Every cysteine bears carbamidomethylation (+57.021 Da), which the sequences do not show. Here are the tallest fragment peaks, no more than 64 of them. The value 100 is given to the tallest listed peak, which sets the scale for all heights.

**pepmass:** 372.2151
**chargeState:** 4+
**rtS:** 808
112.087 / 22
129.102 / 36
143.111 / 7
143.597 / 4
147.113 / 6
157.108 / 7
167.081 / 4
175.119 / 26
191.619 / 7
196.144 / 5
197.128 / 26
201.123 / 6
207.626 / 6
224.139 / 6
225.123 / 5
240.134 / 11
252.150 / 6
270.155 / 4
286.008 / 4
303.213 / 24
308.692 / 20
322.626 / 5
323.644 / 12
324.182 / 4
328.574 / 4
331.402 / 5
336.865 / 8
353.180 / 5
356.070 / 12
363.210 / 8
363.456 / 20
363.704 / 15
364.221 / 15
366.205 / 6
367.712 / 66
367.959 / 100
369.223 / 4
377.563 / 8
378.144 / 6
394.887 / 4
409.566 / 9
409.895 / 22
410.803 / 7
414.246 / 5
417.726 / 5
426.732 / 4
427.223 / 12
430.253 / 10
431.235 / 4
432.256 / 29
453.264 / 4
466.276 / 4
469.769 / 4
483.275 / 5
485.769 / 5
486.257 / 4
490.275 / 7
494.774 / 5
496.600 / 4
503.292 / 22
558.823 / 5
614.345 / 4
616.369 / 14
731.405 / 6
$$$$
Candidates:
1. QLQKEKDLAEKR | 99%
PTMs: none
Formula: C63H112N20O21
Calculated monoisotopic mass: 1484.8311 Da
Precursor error: +0.1 ppm
Share of listed intensity explained: 56%
Backbone bonds with an ion: 10 of 11
Taxon: Homo sapiens
What each peak is:
parent-17^4+	367.959
parent-18^4+	367.712
y3	432.256
y1	175.119
y2	303.213
immonium R-17	112.087
y4	503.292
y5^2+	308.692
b7-17^2+	427.223
y7^2+	430.253
y1-18	157.108
y4^2+	252.150
y6^2+	366.205
b2-18	224.139
y6	731.405
y3-18^2+	207.626
y8-18^2+	485.769
b3-17	353.180
b2-17	225.123
y9^2+	558.823
y8^2+	494.774
b8-18^2+	483.275
y3-18	414.246
b7-18^2+	426.732
y11^3+	453.264
y2-17^2+	143.597
y8-17^2+	486.257

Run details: Sample species: Homo sapiens. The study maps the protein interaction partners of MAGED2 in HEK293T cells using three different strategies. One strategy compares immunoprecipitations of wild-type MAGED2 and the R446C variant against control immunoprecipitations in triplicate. Experimental condition: strain: HEK293T; material: cells. Peptides were produced with trypsin as the protease. The experiment used HCD for fragmentation.